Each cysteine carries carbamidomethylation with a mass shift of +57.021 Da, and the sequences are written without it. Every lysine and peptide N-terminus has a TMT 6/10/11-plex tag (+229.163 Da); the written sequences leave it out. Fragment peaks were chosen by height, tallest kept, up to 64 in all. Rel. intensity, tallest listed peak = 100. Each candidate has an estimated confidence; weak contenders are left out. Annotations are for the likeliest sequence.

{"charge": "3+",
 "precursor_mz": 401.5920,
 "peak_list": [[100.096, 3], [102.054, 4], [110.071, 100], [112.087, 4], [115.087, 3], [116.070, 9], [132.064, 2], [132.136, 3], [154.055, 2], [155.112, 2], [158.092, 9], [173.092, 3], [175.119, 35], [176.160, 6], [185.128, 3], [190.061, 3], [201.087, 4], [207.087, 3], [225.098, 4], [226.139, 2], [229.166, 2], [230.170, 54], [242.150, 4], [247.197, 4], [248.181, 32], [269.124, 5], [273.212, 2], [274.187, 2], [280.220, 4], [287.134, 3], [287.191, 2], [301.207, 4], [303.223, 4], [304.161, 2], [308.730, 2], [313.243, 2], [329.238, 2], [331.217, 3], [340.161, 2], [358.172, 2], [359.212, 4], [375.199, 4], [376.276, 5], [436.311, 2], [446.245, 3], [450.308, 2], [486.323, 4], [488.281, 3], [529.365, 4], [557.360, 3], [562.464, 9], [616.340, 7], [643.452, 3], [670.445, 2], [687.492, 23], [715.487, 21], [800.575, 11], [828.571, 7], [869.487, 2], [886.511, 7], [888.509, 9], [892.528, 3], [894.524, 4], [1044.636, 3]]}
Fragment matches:
175.12	y1
304.16	y2
375.20	y3
488.28	y4
616.34	y6
715.49	b3
828.57	b4
450.31	b5²⁺
158.09	y1-NH3
287.13	y2-NH3
358.17	y3-NH3
687.49	a3
800.58	a4
242.15	int GAL
102.05	E immonium
112.09	R-NH3 immonium
230.17	whole tag
Candidates, best first:
  KGALAER 0.99
Mods: only the fixed ones; Calculated mass: 1201.7549 Da; Error: -0.6 ppm; Matched intensity: 40%; Bond coverage: 5 of 6; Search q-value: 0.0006; Neutral mass: 1201.754 Da; Residues whose order the peaks leave open: G2-A3

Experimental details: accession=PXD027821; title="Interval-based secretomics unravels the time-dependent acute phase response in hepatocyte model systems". The sample derives from Homo sapiens. Experimental condition: material: secretome (cell culture supernatant). For digestion, trypsin was used. Run on Q Exactive.